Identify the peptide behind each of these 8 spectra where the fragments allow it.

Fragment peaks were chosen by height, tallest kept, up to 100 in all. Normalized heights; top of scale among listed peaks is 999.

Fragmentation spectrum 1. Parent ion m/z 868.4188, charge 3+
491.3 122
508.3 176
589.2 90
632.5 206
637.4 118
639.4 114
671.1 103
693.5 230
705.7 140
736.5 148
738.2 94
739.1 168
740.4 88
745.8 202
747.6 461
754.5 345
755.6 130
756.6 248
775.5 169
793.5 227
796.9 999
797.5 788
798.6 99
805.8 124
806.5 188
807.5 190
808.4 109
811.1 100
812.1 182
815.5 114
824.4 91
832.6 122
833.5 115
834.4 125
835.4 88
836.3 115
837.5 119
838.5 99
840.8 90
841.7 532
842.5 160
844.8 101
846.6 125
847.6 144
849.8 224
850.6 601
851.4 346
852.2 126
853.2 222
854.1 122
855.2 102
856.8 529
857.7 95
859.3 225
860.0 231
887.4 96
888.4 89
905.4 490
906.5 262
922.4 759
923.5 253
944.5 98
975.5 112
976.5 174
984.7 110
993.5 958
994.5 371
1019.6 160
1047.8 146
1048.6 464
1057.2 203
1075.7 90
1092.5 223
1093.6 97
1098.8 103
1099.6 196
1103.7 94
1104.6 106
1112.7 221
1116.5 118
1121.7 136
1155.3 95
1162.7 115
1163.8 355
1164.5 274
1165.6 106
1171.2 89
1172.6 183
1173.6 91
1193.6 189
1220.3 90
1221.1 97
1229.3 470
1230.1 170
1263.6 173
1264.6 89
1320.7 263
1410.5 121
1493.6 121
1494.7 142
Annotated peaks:
| m/z | ion |
|---|---|
| 508.3 | y4 |
| 693.5 | y6 |
| 807.5 | y7 |
| 922.4 | y8 |
| 993.5 | y9 |
| 1092.5 | y10 |
| 1193.6 | y11 |
| 671.1 | y12(2+) |
| 1057.2 | y20(2+) |
| 1121.7 | y21(2+) |
| 1171.2 | y22(2+) |
| 491.3 | b4 |
| 834.4 | b8 |
| 905.4 | b9 |
| 1116.5 | b11 |
| 1263.6 | b12 |
| 632.5 | b12(2+) |
| 1410.5 | b13 |
| 756.6 | b14(2+) |
| 841.7 | b16(2+) |
| 984.7 | b19(2+) |
| 1048.6 | b20(2+) |
| 1172.6 | b22(2+) |
| 1229.3 | b23(2+) |
| 887.4 | b9-H2O |
| 747.6 | b14-H2O(2+) |
| 796.9 | b15-H2O(2+) |
| 1163.8 | b22-H2O(2+) |
| 975.5 | y9-H2O or b19-H2O(2+) |
| 808.4 | y7 isotope |
| 906.5 | b9 isotope |
| 923.5 | y8 isotope |
| 994.5 | y9 isotope |
| 1093.6 | y10 isotope |
| 1264.6 | b12 isotope |
Rank 1: YVVEGN(+0.98)GNAPNFFTVADNGQTFLK [75%]; else YVVEGNGN(+0.98)APNFFTVADNGQTFLK [15%]
Measured neutral mass: 2602.235 Da

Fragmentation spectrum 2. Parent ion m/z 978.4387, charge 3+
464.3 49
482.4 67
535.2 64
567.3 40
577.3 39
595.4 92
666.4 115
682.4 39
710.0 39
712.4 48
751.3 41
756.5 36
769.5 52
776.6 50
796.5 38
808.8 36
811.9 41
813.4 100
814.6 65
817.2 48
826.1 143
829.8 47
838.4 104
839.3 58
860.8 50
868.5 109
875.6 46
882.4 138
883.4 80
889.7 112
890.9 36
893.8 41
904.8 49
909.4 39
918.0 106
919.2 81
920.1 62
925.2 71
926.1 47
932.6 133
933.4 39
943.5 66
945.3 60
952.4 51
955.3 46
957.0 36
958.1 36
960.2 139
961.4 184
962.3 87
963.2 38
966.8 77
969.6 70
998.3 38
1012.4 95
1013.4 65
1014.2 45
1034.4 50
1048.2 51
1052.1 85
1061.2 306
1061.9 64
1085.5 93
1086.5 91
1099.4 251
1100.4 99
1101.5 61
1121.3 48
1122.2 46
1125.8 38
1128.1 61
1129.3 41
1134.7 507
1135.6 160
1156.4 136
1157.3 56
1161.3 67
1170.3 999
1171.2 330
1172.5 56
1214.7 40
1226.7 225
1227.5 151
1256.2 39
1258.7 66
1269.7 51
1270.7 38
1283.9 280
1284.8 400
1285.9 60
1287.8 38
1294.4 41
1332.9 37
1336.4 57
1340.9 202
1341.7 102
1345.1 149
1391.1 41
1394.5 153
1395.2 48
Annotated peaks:
| m/z | ion |
|---|---|
| 751.3 | y6 |
| 838.4 | y7 |
| 1012.4 | y8 |
| 1099.4 | y9 |
| 932.6 | y16(2+) |
| 1061.2 | y18(2+) |
| 1134.7 | y19(2+) |
| 1226.7 | y21(2+) |
| 1283.9 | y22(2+) |
| 1340.9 | y23(2+) |
| 482.4 | b5 |
| 595.4 | b6 |
| 666.4 | b7 |
| 813.4 | b8 |
| 826.1 | b15(2+) |
| 882.4 | b16(2+) |
| 918.0 | b17(2+) |
| 961.4 | b18(2+) |
| 1156.4 | b21(2+) |
| 1345.1 | b24(2+) |
| 1394.5 | b25(2+) |
| 1052.1 | y18-H2O(2+) |
| 577.3 | b6-H2O |
| 1170.3 | y20(2+) or y10 |
| 814.6 | b8 isotope |
| 839.3 | y7 isotope |
| 1013.4 | y8 isotope |
| 1100.4 | y9 isotope |
Rank 1: GPVLDIAFC(+57.02)PHNDDVIASC(+71.04)SEDC(+57.02)TVK [90%]
Backbone bonds with an ion: 16 of 25 | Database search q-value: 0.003 | Measured neutral mass: 2932.294 Da | Stretches of unproven order: G1-V3, C9-P10, H11-V15, D22-T24

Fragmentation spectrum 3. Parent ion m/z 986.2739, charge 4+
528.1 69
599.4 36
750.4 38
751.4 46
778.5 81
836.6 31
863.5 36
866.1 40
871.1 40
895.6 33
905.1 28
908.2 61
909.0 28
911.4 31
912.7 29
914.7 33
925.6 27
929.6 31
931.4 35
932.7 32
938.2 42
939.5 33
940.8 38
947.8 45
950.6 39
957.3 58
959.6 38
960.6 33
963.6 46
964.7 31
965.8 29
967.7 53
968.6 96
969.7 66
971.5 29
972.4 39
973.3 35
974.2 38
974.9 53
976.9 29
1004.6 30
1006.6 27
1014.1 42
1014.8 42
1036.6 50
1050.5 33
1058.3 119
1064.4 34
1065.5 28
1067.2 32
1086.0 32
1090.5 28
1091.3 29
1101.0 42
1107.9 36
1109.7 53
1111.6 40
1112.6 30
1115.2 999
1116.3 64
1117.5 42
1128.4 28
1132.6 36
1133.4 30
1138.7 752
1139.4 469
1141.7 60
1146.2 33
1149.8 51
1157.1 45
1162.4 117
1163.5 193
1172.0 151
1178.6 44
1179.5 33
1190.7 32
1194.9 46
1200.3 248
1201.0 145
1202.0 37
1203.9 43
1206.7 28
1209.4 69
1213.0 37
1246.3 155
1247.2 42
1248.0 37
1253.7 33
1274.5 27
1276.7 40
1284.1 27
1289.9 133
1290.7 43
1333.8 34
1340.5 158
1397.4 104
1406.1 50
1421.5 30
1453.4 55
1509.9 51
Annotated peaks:
| m/z | ion |
|---|---|
| 1246.3 | y20(2+) |
| 1289.9 | y21(2+) |
| 1340.5 | y22(2+) |
| 1115.2 | y29(3+) |
| 1138.7 | y30(3+) |
| 1172.0 | y31(3+) |
| 599.4 | b6 |
| 1036.6 | b11 |
| 1149.8 | b12 |
Rank 1: LSDLVAPGGILIITSPYTWLEEFTDKETWLGGYKK as its M+1 isotope [90%]
Backbone bonds with an ion: 8 of 34 | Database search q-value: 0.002 | Measured neutral mass: 3941.066 Da (M+1 peak) | Stretches of unproven order: L1-L4, P7-L11, P16-K35

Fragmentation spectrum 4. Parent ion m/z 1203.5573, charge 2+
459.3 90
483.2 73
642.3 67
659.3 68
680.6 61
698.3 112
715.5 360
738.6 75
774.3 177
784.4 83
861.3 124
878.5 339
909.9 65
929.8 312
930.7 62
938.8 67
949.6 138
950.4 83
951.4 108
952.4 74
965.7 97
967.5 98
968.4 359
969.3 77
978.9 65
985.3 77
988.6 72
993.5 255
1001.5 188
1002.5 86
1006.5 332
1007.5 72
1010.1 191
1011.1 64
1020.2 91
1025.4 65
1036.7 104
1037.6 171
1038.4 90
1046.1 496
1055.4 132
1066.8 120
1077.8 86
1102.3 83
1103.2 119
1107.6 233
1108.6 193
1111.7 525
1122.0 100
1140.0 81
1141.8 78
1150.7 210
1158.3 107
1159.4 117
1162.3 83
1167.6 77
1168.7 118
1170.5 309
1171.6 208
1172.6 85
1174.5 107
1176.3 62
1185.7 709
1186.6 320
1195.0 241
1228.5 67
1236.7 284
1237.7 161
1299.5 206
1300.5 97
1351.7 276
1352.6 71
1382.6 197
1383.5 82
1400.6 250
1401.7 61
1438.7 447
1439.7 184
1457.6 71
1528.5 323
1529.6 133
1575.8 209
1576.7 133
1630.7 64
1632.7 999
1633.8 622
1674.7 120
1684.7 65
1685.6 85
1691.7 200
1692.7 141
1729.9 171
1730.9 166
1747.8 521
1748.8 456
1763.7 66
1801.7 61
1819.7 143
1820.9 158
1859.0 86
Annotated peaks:
| m/z | ion |
|---|---|
| 459.3 | y4 |
| 715.5 | y6 |
| 878.5 | y7 |
| 949.6 | y8 |
| 1006.5 | y9 |
| 1107.6 | y10 |
| 1236.7 | y11 |
| 1351.7 | y12 |
| 1438.7 | y13 |
| 1575.8 | y14 |
| 1632.7 | y15 |
| 1747.8 | y16 |
| 1046.1 | y19(2+) |
| 1111.7 | y20(2+) |
| 659.3 | b6 |
| 774.3 | b7 |
| 968.4 | b9 |
| 1055.4 | b10 |
| 1170.5 | b11 |
| 1299.5 | b12 |
| 1400.6 | b13 |
| 1457.6 | b14 |
| 1528.5 | b15 |
| 1691.7 | b16 |
| 1819.7 | b17 |
| 1010.1 | b19(2+) |
| 698.3 | y6-NH3 |
| 988.6 | y9-H2O |
| 642.3 | b6-NH3 |
| 951.4 | b9-NH3 |
| 1037.6 | b10-H2O |
| 1382.6 | b13-H2O |
| 1674.7 | b16-NH3 |
| 1801.7 | b17-H2O |
| 952.4 | b9-NH3 isotope |
| 969.3 | b9 isotope |
| 1007.5 | y9 isotope |
| 1108.6 | y10 isotope |
| 1171.6 | b11 isotope |
| 1237.7 | y11 isotope |
| 1300.5 | b12 isotope |
| 1352.6 | y12 isotope |
| 1401.7 | b13 isotope |
| 1439.7 | y13 isotope |
| 1529.6 | b15 isotope |
| 1576.7 | y14 isotope |
| 1633.8 | y15 isotope |
| 1692.7 | b16 isotope |
| 1748.8 | y16 isotope |
| 1820.9 | b17 isotope |
Rank 1: ALMSQQN(+0.98)GHSDETGAYQQALQK [98%]
Backbone bonds with an ion: 16 of 21 | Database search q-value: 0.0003 | Measured neutral mass: 2405.100 Da | Stretches of unproven order: A1-L2, S4-Q6, L20-K22

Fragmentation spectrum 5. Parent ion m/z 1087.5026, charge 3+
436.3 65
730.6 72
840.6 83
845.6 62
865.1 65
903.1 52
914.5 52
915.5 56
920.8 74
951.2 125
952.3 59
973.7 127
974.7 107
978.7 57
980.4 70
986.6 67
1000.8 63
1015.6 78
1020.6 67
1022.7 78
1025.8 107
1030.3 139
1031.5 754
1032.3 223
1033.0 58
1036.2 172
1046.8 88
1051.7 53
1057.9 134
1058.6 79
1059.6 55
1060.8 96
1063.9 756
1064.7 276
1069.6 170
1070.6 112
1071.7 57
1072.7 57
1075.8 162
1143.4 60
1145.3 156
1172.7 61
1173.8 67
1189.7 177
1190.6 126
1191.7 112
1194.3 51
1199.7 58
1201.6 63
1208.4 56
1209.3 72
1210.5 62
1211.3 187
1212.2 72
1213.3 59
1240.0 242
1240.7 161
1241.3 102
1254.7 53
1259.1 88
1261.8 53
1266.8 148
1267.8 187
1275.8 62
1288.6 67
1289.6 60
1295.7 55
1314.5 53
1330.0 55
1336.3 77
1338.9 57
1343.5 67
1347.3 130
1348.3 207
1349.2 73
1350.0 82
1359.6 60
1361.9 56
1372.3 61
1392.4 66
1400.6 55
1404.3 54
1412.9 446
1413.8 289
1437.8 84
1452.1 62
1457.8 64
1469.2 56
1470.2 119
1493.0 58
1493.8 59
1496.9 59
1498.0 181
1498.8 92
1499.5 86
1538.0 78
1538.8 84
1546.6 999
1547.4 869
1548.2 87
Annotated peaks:
| m/z | ion |
|---|---|
| 730.6 | y6 |
| 973.7 | y9 |
| 1189.7 | y11 |
| 1288.6 | y12 |
| 1359.6 | y13 |
| 1496.9 | y14 |
| 865.1 | y16(2+) |
| 1030.3 | y19(2+) |
| 1145.3 | y21(2+) |
| 1347.3 | y24(2+) |
| 1412.9 | y25(2+) |
| 1469.2 | y26(2+) |
| 1498.0 | y27(2+) |
| 1546.6 | y28(2+) |
| 1031.5 | y28(3+) |
| 1063.9 | y29(3+) |
| 436.3 | b5 |
| 951.2 | b17(2+) |
| 986.6 | b18(2+) |
| 1036.2 | b19(2+) |
| 1190.6 | y11 isotope |
| 1289.6 | y12 isotope |
Rank 1: APPGIMC(+57.02)IMDDVC(+57.02)ATMHAVSEGADQTLLQK as its M+1 isotope [99%]
Backbone bonds with an ion: 15 of 29 | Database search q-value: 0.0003 | Measured neutral mass: 3259.486 Da (M+1 peak) | Stretches of unproven order: C7-M9, V12-A14, T15-M16, S20-E21, G22-D24, Q25-K30

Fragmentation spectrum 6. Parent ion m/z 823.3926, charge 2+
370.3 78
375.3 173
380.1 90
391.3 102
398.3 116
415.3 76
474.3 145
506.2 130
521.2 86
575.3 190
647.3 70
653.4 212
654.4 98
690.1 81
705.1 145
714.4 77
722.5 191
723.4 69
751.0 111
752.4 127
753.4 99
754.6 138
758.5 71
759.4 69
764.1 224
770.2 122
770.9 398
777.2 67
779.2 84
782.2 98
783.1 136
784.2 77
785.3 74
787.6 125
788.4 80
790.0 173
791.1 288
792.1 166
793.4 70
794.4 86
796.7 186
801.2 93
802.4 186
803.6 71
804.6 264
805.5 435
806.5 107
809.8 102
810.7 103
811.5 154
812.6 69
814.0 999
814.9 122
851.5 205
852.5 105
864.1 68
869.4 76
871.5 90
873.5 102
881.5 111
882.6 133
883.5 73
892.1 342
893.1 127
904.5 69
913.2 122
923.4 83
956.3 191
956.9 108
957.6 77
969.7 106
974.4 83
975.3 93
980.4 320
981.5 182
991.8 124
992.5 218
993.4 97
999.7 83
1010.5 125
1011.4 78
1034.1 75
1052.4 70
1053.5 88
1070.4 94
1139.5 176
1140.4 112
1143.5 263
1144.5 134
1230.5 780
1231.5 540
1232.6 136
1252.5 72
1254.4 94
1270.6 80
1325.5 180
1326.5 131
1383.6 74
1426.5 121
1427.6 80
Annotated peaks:
| m/z | ion |
|---|---|
| 375.3 | y3 |
| 474.3 | y4 |
| 575.3 | y5 |
| 722.5 | y6 |
| 851.5 | y7 |
| 980.4 | y8 |
| 1143.5 | y9 |
| 1230.5 | y10 |
| 751.0 | y13(2+) |
| 415.3 | b5 |
| 923.4 | b9 |
| 1070.4 | b10 |
| 1270.6 | b12 |
| 1383.6 | b13 |
| 398.3 | b5-NH3 |
| 647.3 | b7-H2O |
| 777.2 | b8-NH3 |
| 1052.4 | b10-H2O |
| 1252.5 | b12-H2O |
| 794.4 | b8 or y14(2+) |
| 814.0 | parent-H2O(2+) |
| 723.4 | y6 isotope |
| 852.5 | y7 isotope |
| 981.5 | y8 isotope |
| 1144.5 | y9 isotope |
| 1231.5 | y10 isotope |
Rank 1: GSNGVSYEEFTVLSR as its M+1 isotope [90%]
Backbone bonds with an ion: 10 of 14 | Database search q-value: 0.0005 | Measured neutral mass: 1644.771 Da (M+1 peak) | Stretches of unproven order: G1-S2, N3-V5, S14-R15

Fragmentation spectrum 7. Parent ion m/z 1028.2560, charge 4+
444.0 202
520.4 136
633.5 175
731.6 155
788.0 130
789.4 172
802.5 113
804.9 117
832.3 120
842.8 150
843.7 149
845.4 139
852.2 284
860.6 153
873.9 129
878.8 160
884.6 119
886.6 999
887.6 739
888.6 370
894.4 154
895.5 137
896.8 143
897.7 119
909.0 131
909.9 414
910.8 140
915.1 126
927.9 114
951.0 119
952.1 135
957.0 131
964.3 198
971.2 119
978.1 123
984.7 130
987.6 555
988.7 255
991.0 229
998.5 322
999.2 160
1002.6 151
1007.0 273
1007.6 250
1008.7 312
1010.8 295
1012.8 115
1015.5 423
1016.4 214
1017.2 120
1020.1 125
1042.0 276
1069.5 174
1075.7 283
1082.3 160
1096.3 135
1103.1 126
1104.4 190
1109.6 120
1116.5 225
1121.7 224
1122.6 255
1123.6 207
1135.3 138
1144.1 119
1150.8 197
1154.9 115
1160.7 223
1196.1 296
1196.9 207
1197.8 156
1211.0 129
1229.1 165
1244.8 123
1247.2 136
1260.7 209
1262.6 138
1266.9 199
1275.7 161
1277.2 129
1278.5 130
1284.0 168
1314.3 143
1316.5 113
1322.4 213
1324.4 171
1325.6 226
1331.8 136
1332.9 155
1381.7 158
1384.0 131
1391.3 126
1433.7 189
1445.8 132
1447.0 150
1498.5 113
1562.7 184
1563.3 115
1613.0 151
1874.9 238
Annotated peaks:
| m/z | ion |
|---|---|
| 520.4 | y4 |
| 633.5 | y5 |
| 789.4 | y7 |
| 886.6 | y8 |
| 444.0 | y8(2+) |
| 987.6 | y9 |
| 1244.8 | y11 |
| 1332.9 | y24(2+) |
| 1007.6 | b10 |
| 1121.7 | b11 |
| 1331.8 | b13 |
| 1445.8 | b14 |
| 951.0 | b18(2+) |
| 1015.5 | b19(2+) |
| 1211.0 | b23(2+) |
| 1325.6 | b25(2+) |
| 988.7 | y9 isotope |
Rank 1: VIILSDGHATNPLNQQAQESSTDETSQQETPGVIEMIK as its M+1 isotope [35%]; else VIILSDGHATNPLN(+0.98)QQAQESSTDETSQQETPGVIEMIK [15%]; else VIILSDGHATNPLNQ(+0.98)QAQESSTDETSQQETPGVIEMIK [15%]; else VIILSDGHATN(+0.98)PLNQQAQESSTDETSQQETPGVIEMIK [15%]; else something else [20%]
Measured neutral mass: 4108.995 Da (M+1 peak)

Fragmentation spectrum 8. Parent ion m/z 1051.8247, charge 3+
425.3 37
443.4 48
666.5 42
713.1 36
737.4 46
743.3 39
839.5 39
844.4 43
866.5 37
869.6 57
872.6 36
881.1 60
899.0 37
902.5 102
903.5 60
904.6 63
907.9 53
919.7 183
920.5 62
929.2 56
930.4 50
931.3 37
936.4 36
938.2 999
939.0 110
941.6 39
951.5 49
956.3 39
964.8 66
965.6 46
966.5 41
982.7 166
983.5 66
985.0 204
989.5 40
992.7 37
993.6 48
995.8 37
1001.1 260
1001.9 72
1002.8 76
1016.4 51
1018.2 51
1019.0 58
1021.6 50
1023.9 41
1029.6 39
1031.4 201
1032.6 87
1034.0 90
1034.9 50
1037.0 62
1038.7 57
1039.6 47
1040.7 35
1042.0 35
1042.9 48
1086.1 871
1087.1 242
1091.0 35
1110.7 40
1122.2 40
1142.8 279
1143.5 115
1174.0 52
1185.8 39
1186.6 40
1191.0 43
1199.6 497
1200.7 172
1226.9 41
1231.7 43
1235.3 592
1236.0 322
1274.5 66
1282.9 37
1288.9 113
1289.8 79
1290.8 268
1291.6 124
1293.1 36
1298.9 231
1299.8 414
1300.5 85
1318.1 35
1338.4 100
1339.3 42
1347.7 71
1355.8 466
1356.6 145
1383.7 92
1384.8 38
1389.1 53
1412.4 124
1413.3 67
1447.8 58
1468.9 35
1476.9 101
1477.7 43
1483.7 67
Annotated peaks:
| m/z | ion |
|---|---|
| 839.5 | y14(2+) |
| 919.7 | y15(2+) |
| 1001.1 | y16(2+) |
| 1086.1 | y18(2+) |
| 1142.8 | y19(2+) |
| 1199.6 | y20(2+) |
| 1235.3 | y21(2+) |
| 1298.9 | y22(2+) |
| 1355.8 | y23(2+) |
| 1412.4 | y24(2+) |
| 1476.9 | y25(2+) |
| 985.0 | y25(3+) |
| 443.4 | b4 |
| 869.6 | b8 |
| 982.7 | b9 |
| 737.4 | b7-H2O |
| 1021.6 | b10-H2O |
| 983.5 | b9 isotope |
Rank 1: TVEILQANIGLYC(+57.02)NQAC(+57.02)NHC(+57.02)FVESSPK as its M+1 isotope [90%]
Backbone bonds with an ion: 11 of 26 | Measured neutral mass: 3152.452 Da (M+1 peak) | Stretches of unproven order: T1-V2, G10-L11, N14-K27

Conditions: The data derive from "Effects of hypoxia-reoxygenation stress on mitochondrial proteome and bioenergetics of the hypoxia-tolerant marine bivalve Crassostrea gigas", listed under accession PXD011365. The sample was obtained from Magallana gigas. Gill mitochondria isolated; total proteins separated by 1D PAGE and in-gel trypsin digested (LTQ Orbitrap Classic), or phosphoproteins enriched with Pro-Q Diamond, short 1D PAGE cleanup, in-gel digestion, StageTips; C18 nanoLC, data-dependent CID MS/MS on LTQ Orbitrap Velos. Protease for the digest: trypsin. MS2 resolution: low (0.5 m/z tolerance).